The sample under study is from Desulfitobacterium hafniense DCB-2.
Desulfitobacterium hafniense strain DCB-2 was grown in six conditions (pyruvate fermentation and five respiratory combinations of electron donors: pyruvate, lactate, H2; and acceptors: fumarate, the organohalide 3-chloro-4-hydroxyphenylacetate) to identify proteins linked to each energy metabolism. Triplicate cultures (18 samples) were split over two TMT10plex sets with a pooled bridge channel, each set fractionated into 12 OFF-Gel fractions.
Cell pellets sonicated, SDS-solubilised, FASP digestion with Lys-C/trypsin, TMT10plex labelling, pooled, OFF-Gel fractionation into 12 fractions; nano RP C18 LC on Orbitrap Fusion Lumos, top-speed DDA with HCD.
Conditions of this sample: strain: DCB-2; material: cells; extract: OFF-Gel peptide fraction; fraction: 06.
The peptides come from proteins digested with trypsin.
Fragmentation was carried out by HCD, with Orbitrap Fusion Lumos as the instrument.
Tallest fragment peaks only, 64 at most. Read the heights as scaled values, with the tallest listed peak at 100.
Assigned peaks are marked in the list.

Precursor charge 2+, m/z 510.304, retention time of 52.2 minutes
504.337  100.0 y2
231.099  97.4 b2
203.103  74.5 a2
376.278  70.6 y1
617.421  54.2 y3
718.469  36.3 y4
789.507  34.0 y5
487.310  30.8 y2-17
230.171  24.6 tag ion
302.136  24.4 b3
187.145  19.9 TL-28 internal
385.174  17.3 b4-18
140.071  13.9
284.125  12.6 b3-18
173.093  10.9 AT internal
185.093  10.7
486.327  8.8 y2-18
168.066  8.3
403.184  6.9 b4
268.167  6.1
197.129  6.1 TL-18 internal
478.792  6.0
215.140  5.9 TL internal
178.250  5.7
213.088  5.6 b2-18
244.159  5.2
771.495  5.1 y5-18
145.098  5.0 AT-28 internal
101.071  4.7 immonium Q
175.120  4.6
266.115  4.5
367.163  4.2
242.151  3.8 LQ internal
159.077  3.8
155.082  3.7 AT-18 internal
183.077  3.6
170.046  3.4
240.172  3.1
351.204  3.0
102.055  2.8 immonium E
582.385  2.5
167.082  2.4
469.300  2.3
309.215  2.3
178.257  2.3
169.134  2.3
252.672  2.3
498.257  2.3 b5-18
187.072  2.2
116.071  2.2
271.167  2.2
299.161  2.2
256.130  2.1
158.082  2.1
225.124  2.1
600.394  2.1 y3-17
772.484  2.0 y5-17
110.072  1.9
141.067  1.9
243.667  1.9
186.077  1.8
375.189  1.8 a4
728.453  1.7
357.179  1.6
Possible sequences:
#1 TEATLQK(+229.16), probability 0.99
Modifications: a TMT 6/10/11-plex tag on K7 | Chemical formula: C41[13C]4H79N10[15N]O15 | Monoisotopic mass: 1018.5862 Da | Share of listed intensity explained: 84% | Bonds covered: 5 of 6 | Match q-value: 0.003 | Order not shown by the fragments: T1-E2